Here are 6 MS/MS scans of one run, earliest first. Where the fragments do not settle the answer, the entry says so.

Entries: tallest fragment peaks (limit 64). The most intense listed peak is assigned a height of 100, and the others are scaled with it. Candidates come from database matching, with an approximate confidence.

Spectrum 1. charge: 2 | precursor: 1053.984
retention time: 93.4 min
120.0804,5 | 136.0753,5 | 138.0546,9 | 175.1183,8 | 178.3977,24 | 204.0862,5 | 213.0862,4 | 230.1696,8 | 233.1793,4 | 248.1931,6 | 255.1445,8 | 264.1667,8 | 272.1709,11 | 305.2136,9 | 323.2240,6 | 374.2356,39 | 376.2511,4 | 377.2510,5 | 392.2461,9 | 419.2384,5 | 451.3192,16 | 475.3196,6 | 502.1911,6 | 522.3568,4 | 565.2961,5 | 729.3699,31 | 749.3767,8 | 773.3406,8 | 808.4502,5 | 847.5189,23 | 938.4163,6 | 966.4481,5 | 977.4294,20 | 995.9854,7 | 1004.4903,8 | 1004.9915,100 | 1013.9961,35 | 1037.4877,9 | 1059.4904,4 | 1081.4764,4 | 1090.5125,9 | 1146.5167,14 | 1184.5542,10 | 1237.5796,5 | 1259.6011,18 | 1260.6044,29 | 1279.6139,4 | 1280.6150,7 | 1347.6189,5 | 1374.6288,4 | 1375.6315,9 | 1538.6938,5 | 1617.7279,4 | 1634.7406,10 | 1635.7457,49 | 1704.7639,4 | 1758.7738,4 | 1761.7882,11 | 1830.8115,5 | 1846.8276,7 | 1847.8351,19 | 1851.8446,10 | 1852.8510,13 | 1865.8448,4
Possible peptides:
1) (+304.21)-S(+79.97)PYDISNTDYFFPR via the M+1 peak [99%]
Monoisotopic mass: 2104.9468 Da; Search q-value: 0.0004; Source protein: Interleukin-6 receptor subunit alpha (IL6R, P08887); Order not fixed by the main ion series: P2-Y3, N7-D9, Y10-F11
Interpreted peaks:
120.0804,5 (Imm-F) | 136.0753,5 (Imm-Y) | 138.0546,9 (unknown) | 175.1183,8 (y1) | 178.3977,24 (unknown) | 204.0862,5 (unknown) | 213.0862,4 (unknown) | 230.1696,8 (unknown) | 233.1793,4 (unknown) | 248.1931,6 (unknown) | 255.1445,8 (y2-NH3) | 264.1667,8 (unknown) | 272.1709,11 (y2) | 305.2136,9 (tag ion) | 323.2240,6 (unknown) | 374.2356,39 (unknown) | 376.2511,4 (unknown) | 377.2510,5 (unknown) | 392.2461,9 (unknown) | 419.2384,5 (y3) | 451.3192,16 (unknown) | 475.3196,6 (unknown) | 502.1911,6 (unknown) | 522.3568,4 (unknown) | 565.2961,5 (unknown) | 729.3699,31 (y5) | 749.3767,8 (b4-H3PO4) | 773.3406,8 (unknown) | 808.4502,5 (unknown) | 847.5189,23 (unknown) | 938.4163,6 (unknown) | 966.4481,5 (unknown) | 977.4294,20 (unknown) | 995.9854,7 (unknown) | 1004.4903,8 (prec-H3PO4 2+) | 1004.9915,100 (prec-H3PO4 2+ 13C) | 1013.9961,35 (unknown) | 1037.4877,9 (unknown) | 1059.4904,4 (y8) | 1081.4764,4 (unknown) | 1090.5125,9 (unknown) | 1146.5167,14 (y9) | 1184.5542,10 (unknown) | 1237.5796,5 (unknown) | 1259.6011,18 (y10) | 1260.6044,29 (y10 13C) | 1279.6139,4 (b9-H3PO4) | 1280.6150,7 (b9-H3PO4 13C) | 1347.6189,5 (unknown) | 1374.6288,4 (y11) | 1375.6315,9 (y11 13C) | 1538.6938,5 (unknown) | 1617.7279,4 (y13-NH3) | 1634.7406,10 (y13) | 1635.7457,49 (y13 13C) | 1704.7639,4 (unknown) | 1758.7738,4 (unknown) | 1761.7882,11 (unknown) | 1830.8115,5 (unknown) | 1846.8276,7 (unknown) | 1847.8351,19 (unknown) | 1851.8446,10 (unknown) | 1852.8510,13 (unknown) | 1865.8448,4 (unknown)

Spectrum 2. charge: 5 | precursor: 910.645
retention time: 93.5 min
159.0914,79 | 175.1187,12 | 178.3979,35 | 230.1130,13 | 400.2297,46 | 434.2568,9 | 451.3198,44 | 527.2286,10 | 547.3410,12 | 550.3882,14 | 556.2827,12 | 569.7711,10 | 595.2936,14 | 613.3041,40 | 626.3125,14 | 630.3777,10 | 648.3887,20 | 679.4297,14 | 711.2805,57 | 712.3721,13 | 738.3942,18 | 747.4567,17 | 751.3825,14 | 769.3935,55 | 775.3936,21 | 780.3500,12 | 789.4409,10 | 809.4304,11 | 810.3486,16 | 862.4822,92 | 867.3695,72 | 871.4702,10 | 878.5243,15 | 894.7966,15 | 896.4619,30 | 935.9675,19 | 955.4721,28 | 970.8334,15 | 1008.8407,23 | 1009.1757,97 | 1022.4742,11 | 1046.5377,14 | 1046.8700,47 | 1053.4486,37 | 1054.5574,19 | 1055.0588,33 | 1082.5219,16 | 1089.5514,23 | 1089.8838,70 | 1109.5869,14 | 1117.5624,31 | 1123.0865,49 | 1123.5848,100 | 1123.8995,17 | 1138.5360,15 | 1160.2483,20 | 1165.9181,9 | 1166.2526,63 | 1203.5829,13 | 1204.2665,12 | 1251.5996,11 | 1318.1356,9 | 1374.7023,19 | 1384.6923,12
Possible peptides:
1) (+304.21)-ELTVDPTAAGDVRPIMHHPPNQIDDLETQWGVGSS(+79.97)PQR via the M+1 peak [75%]
2) (+304.21)-ELTVDPTAAGDVRPIMHHPPNQIDDLETQWGVGS(+79.97)SPQR via the M+1 peak [10%]
3) something else [15%]
Too few site-determining ions to place the modification firmly.
Source protein: Kinesin-like protein KIF2A (KIF2A, O00139)
Interpreted peaks for the leading candidate:
159.0914,79 (Imm-W) | 175.1187,12 (y1) | 178.3979,35 (unknown) | 230.1130,13 (int TQ) | 400.2297,46 (y3) | 434.2568,9 (b1) | 451.3198,44 (unknown) | 527.2286,10 (y9 2+) | 547.3410,12 (b2) | 550.3882,14 (unknown) | 556.2827,12 (y5-H3PO4) | 569.7711,10 (unknown) | 595.2936,14 (unknown) | 613.3041,40 (y6-H3PO4) | 626.3125,14 (unknown) | 630.3777,10 (b3-H2O) | 648.3887,20 (b3) | 679.4297,14 (unknown) | 711.2805,57 (y6) | 712.3721,13 (y7-H3PO4) | 738.3942,18 (unknown) | 747.4567,17 (b4) | 751.3825,14 (unknown) | 769.3935,55 (y8-H3PO4) | 775.3936,21 (unknown) | 780.3500,12 (unknown) | 789.4409,10 (unknown) | 809.4304,11 (unknown) | 810.3486,16 (y7) | 862.4822,92 (b5) | 867.3695,72 (y8) | 871.4702,10 (unknown) | 878.5243,15 (unknown) | 894.7966,15 (unknown) | 896.4619,30 (unknown) | 935.9675,19 (unknown) | 955.4721,28 (y9-H3PO4) | 970.8334,15 (unknown) | 1008.8407,23 (b25 3+) | 1009.1757,97 (b25 3+ 13C) | 1022.4742,11 (unknown) | 1046.5377,14 (b26 3+) | 1046.8700,47 (b26 3+ 13C) | 1053.4486,37 (y9) | 1054.5574,19 (b17 2+) | 1055.0588,33 (b17 2+ 13C) | 1082.5219,16 (unknown) | 1089.5514,23 (b27 3+) | 1089.8838,70 (b27 3+ 13C) | 1109.5869,14 (unknown) | 1117.5624,31 (unknown) | 1123.0865,49 (b18 2+) | 1123.5848,100 (b18 2+ 13C) | 1123.8995,17 (unknown) | 1138.5360,15 (unknown) | 1160.2483,20 (unknown) | 1165.9181,9 (b29 3+) | 1166.2526,63 (b29 3+ 13C) | 1203.5829,13 (unknown) | 1204.2665,12 (unknown) | 1251.5996,11 (unknown) | 1318.1356,9 (unknown) | 1374.7023,19 (b11) | 1384.6923,12 (unknown)

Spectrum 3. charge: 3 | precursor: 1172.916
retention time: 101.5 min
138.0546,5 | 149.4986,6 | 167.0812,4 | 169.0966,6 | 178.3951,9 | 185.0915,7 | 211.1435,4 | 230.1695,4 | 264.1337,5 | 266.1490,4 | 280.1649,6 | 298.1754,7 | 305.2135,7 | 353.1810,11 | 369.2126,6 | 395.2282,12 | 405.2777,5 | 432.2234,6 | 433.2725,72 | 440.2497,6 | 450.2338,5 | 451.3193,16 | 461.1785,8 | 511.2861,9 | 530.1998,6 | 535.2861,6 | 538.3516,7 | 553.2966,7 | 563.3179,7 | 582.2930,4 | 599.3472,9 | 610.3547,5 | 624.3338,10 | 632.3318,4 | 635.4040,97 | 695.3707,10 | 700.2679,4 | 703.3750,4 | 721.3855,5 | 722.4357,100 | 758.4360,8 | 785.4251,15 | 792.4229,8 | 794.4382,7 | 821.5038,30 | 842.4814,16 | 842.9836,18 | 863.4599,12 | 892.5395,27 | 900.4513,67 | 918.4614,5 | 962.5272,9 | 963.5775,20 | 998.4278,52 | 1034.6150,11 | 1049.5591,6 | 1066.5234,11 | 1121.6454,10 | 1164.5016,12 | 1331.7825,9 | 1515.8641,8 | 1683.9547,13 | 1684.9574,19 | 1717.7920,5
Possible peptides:
1) (+304.21)-QPS(+79.97)WDPS(+79.97)PVSSTVPAPSPLSAAAVSPSK(+304.21) via the M+1 peak [85%]
2) (+304.21)-QPS(+79.97)WDPSPVS(+79.97)STVPAPSPLSAAAVSPSK(+304.21) via the M+1 peak [5%]
3) (+304.21)-QPS(+79.97)WDPSPVSS(+79.97)TVPAPSPLSAAAVSPSK(+304.21) via the M+1 peak [5%]
Too few site-determining ions to place the modification firmly.
Monoisotopic mass: 3514.7283 Da; Source protein: Reticulon-4 (RTN4, Q9NQC3); Order not fixed by the main ion series: P2-D5, P6-V13, P14-A15, P16-S17, P18-L19
Interpreted peaks for the leading candidate:
138.0546,5 (unknown) | 149.4986,6 (unknown) | 167.0812,4 (int PS-H2O) | 169.0966,6 (int PA) | 178.3951,9 (unknown) | 185.0915,7 (int PS) | 211.1435,4 (int PL) | 230.1695,4 (unknown) | 264.1337,5 (unknown) | 266.1490,4 (int PAP) | 280.1649,6 (int TVP-H2O) | 298.1754,7 (int TVP) | 305.2135,7 (tag ion) | 353.1810,11 (int PAPS) | 369.2126,6 (int TVPA) | 395.2282,12 (int PSPL) | 405.2777,5 (a1) | 432.2234,6 (unknown) | 433.2725,72 (b1) | 440.2497,6 (int PLSAA) | 450.2338,5 (int PAPSP) | 451.3193,16 (y1) | 461.1785,8 (int PS(+79.97)PV) | 511.2861,9 (int PLSAAA) | 530.1998,6 (unknown) | 535.2861,6 (unknown) | 538.3516,7 (y2) | 553.2966,7 (int PSPLSA) | 563.3179,7 (int PAPSPL) | 582.2930,4 (unknown) | 599.3472,9 (b3-H3PO4) | 610.3547,5 (unknown) | 624.3338,10 (unknown) | 632.3318,4 (unknown) | 635.4040,97 (y3) | 695.3707,10 (unknown) | 700.2679,4 (unknown) | 703.3750,4 (unknown) | 721.3855,5 (unknown) | 722.4357,100 (y4) | 758.4360,8 (y13 2+) | 785.4251,15 (b4-H3PO4) | 792.4229,8 (unknown) | 794.4382,7 (unknown) | 821.5038,30 (y5) | 842.4814,16 (y15 2+) | 842.9836,18 (y15 2+ 13C) | 863.4599,12 (unknown) | 892.5395,27 (y6) | 900.4513,67 (b5-H3PO4) | 918.4614,5 (unknown) | 962.5272,9 (unknown) | 963.5775,20 (y7) | 998.4278,52 (b5) | 1034.6150,11 (y8) | 1049.5591,6 (unknown) | 1066.5234,11 (unknown) | 1121.6454,10 (y9) | 1164.5016,12 (b7-H3PO4) | 1331.7825,9 (y11) | 1515.8641,8 (y13) | 1683.9547,13 (y15) | 1684.9574,19 (y15 13C) | 1717.7920,5 (unknown)

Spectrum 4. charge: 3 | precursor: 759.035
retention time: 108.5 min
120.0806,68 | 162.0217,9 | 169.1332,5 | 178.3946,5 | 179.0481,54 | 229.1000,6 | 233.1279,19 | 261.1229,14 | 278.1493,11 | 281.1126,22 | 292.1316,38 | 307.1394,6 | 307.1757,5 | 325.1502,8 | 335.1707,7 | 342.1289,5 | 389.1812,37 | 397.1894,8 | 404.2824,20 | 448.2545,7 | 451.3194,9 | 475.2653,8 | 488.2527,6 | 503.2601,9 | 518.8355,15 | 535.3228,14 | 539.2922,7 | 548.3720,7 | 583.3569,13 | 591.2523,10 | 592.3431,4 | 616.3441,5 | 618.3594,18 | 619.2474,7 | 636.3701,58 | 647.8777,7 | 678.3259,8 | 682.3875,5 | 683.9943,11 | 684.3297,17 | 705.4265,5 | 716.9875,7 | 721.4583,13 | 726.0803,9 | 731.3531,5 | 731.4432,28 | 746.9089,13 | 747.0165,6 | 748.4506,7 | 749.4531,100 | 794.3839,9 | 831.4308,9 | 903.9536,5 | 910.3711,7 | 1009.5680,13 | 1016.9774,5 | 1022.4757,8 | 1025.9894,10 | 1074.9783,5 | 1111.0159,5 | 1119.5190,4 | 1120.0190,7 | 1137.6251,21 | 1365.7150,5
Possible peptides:
1) (+304.21)-VMTIPYQPMPASS(+79.97)PVIC(+57.02) [80%]
2) (+304.21)-VMTIPYQPMPAS(+79.97)SPVIC(+57.02) [20%]
Too few site-determining ions to place the modification firmly.
Source protein: Poly(rC)-binding protein 1 (PCBP1, Q15365)
Interpreted peaks for the leading candidate:
120.0806,68 (unknown) | 162.0217,9 (unknown) | 169.1332,5 (unknown) | 178.3946,5 (unknown) | 179.0481,54 (y1) | 229.1000,6 (int PM) | 233.1279,19 (int PY-CO) | 261.1229,14 (int PY) | 278.1493,11 (unknown) | 281.1126,22 (unknown) | 292.1316,38 (y2) | 307.1394,6 (unknown) | 307.1757,5 (unknown) | 325.1502,8 (unknown) | 335.1707,7 (unknown) | 342.1289,5 (unknown) | 389.1812,37 (int PYQ) | 397.1894,8 (int PMPA) | 404.2824,20 (b1) | 448.2545,7 (unknown) | 451.3194,9 (unknown) | 475.2653,8 (unknown) | 488.2527,6 (y4) | 503.2601,9 (unknown) | 518.8355,15 (unknown) | 535.3228,14 (b2) | 539.2922,7 (unknown) | 548.3720,7 (unknown) | 583.3569,13 (unknown) | 591.2523,10 (unknown) | 592.3431,4 (unknown) | 616.3441,5 (unknown) | 618.3594,18 (b3-H2O) | 619.2474,7 (int PASS(+79.97)PV) | 636.3701,58 (b3) | 647.8777,7 (unknown) | 678.3259,8 (unknown) | 682.3875,5 (unknown) | 683.9943,11 (unknown) | 684.3297,17 (unknown) | 705.4265,5 (unknown) | 716.9875,7 (unknown) | 721.4583,13 (a4) | 726.0803,9 (unknown) | 731.3531,5 (unknown) | 731.4432,28 (b4-H2O) | 746.9089,13 (unknown) | 747.0165,6 (unknown) | 748.4506,7 (unknown) | 749.4531,100 (b4) | 794.3839,9 (unknown) | 831.4308,9 (unknown) | 903.9536,5 (unknown) | 910.3711,7 (y8) | 1009.5680,13 (b6) | 1016.9774,5 (unknown) | 1022.4757,8 (unknown) | 1025.9894,10 (unknown) | 1074.9783,5 (unknown) | 1111.0159,5 (unknown) | 1119.5190,4 (unknown) | 1120.0190,7 (unknown) | 1137.6251,21 (b7) | 1365.7150,5 (b9)

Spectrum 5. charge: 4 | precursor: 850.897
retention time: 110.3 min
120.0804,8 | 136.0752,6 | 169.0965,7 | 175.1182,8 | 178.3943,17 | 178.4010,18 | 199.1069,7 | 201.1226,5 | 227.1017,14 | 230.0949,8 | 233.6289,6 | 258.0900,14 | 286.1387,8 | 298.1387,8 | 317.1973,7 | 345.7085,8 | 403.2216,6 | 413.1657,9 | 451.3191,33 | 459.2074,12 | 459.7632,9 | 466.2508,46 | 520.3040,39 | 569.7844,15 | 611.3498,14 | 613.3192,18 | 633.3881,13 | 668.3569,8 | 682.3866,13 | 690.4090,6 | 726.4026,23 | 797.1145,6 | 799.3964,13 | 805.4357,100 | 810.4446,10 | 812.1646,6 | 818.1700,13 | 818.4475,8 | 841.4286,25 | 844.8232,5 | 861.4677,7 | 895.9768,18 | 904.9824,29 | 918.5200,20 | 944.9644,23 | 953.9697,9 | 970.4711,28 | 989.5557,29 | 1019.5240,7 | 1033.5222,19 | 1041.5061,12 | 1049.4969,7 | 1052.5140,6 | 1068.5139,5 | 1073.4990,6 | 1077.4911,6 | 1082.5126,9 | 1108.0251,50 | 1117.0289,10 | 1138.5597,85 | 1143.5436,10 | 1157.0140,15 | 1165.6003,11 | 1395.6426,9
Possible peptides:
1) (+304.21)-GSALGDLAPS(+79.97)RPPSFS(+79.97)PC(+57.02)PAEDLFPGHR via the M+1 peak [50%]
2) (+304.21)-GSALGDLAPSRPPS(+79.97)FS(+79.97)PC(+57.02)PAEDLFPGHR via the M+1 peak [30%]
3) (+304.21)-GSALGDLAPS(+79.97)RPPS(+79.97)FSPC(+57.02)PAEDLFPGHR via the M+1 peak [15%]
Too few site-determining ions to place the modification firmly.
Source protein: Leucine-rich repeat and calponin homology domain-containing protein 4 (LRCH4, O75427)
Interpreted peaks for the leading candidate:
120.0804,8 (Imm-F) | 136.0752,6 (unknown) | 169.0965,7 (int AP) | 175.1182,8 (y1) | 178.3943,17 (unknown) | 178.4010,18 (unknown) | 199.1069,7 (unknown) | 201.1226,5 (unknown) | 227.1017,14 (unknown) | 230.0949,8 (int PC(+57.02)-CO) | 233.6289,6 (y4 2+) | 258.0900,14 (int PC(+57.02)) | 286.1387,8 (int LGD) | 298.1387,8 (int PAE) | 317.1973,7 (unknown) | 345.7085,8 (unknown) | 403.2216,6 (unknown) | 413.1657,9 (int PAED) | 451.3191,33 (unknown) | 459.2074,12 (unknown) | 459.7632,9 (unknown) | 466.2508,46 (y4) | 520.3040,39 (b3) | 569.7844,15 (y10 2+) | 611.3498,14 (unknown) | 613.3192,18 (y5) | 633.3881,13 (b4) | 668.3569,8 (unknown) | 682.3866,13 (unknown) | 690.4090,6 (b5) | 726.4026,23 (y6) | 797.1145,6 (unknown) | 799.3964,13 (unknown) | 805.4357,100 (b6) | 810.4446,10 (unknown) | 812.1646,6 (unknown) | 818.1700,13 (unknown) | 818.4475,8 (unknown) | 841.4286,25 (y7) | 844.8232,5 (unknown) | 861.4677,7 (unknown) | 895.9768,18 (unknown) | 904.9824,29 (unknown) | 918.5200,20 (b7) | 944.9644,23 (unknown) | 953.9697,9 (b16-H3PO4 2+) | 970.4711,28 (y8) | 989.5557,29 (b8) | 1019.5240,7 (unknown) | 1033.5222,19 (unknown) | 1041.5061,12 (y9) | 1049.4969,7 (unknown) | 1052.5140,6 (unknown) | 1068.5139,5 (unknown) | 1073.4990,6 (unknown) | 1077.4911,6 (unknown) | 1082.5126,9 (b18-H3PO4 2+) | 1108.0251,50 (unknown) | 1117.0289,10 (unknown) | 1138.5597,85 (y10) | 1143.5436,10 (unknown) | 1157.0140,15 (y20-H3PO4 2+) | 1165.6003,11 (unknown) | 1395.6426,9 (y12)

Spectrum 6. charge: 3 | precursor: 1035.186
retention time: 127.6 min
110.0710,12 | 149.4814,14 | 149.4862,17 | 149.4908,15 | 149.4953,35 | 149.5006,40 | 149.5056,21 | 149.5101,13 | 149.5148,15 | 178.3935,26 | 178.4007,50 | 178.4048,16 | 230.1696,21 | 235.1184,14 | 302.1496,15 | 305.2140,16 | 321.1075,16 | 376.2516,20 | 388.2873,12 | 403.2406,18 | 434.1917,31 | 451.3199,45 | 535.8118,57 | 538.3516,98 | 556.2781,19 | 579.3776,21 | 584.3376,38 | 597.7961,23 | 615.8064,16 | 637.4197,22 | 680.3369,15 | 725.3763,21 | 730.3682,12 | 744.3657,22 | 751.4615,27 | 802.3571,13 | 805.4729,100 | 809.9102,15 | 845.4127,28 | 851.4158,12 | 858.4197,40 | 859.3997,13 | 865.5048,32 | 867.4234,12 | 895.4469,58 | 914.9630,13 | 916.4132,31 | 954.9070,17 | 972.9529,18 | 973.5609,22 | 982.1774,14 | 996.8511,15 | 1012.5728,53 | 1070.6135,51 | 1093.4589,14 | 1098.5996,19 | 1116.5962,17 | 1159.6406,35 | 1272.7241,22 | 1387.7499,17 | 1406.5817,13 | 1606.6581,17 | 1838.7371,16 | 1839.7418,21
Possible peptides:
1) (+304.21)-AYGETS(+79.97)PHTFQLDLFFNNVSK(+304.21) [80%]
2) (+304.21)-AYGET(+79.97)SPHTFQLDLFFNNVSK(+304.21) [20%]
Too few site-determining ions to place the modification firmly.
Source protein: Protein virilizer homolog (VIRMA, Q69YN4)
Interpreted peaks for the leading candidate:
110.0710,12 (Imm-H) | 149.4814,14 (unknown) | 149.4862,17 (unknown) | 149.4908,15 (unknown) | 149.4953,35 (unknown) | 149.5006,40 (unknown) | 149.5056,21 (unknown) | 149.5101,13 (unknown) | 149.5148,15 (unknown) | 178.3935,26 (unknown) | 178.4007,50 (unknown) | 178.4048,16 (unknown) | 230.1696,21 (unknown) | 235.1184,14 (unknown) | 302.1496,15 (unknown) | 305.2140,16 (tag ion) | 321.1075,16 (unknown) | 376.2516,20 (b1) | 388.2873,12 (unknown) | 403.2406,18 (unknown) | 434.1917,31 (unknown) | 451.3199,45 (y1) | 535.8118,57 (unknown) | 538.3516,98 (y2) | 556.2781,19 (unknown) | 579.3776,21 (unknown) | 584.3376,38 (unknown) | 597.7961,23 (unknown) | 615.8064,16 (b9-H3PO4 2+) | 637.4197,22 (y3) | 680.3369,15 (unknown) | 725.3763,21 (b4) | 730.3682,12 (unknown) | 744.3657,22 (unknown) | 751.4615,27 (y4) | 802.3571,13 (b11 2+) | 805.4729,100 (unknown) | 809.9102,15 (b12-H3PO4 2+) | 845.4127,28 (unknown) | 851.4158,12 (unknown) | 858.4197,40 (unknown) | 859.3997,13 (unknown) | 865.5048,32 (y5) | 867.4234,12 (b13-H3PO4 2+) | 895.4469,58 (b6-H3PO4) | 914.9630,13 (unknown) | 916.4132,31 (b13 2+) | 954.9070,17 (unknown) | 972.9529,18 (b14 2+) | 973.5609,22 (unknown) | 982.1774,14 (unknown) | 996.8511,15 (unknown) | 1012.5728,53 (y6) | 1070.6135,51 (unknown) | 1093.4589,14 (unknown) | 1098.5996,19 (unknown) | 1116.5962,17 (unknown) | 1159.6406,35 (y7) | 1272.7241,22 (y8) | 1387.7499,17 (y9) | 1406.5817,13 (unknown) | 1606.6581,17 (unknown) | 1838.7371,16 (unknown) | 1839.7418,21 (unknown)

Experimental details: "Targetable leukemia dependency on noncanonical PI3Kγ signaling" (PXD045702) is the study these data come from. The sample under study is from Homo sapiens. Experimental condition: extract: phosphopeptide enrichment (Fe-NTA). The protease used was trypsin. Instrument and fragmentation method: Orbitrap Fusion Lumos, HCD.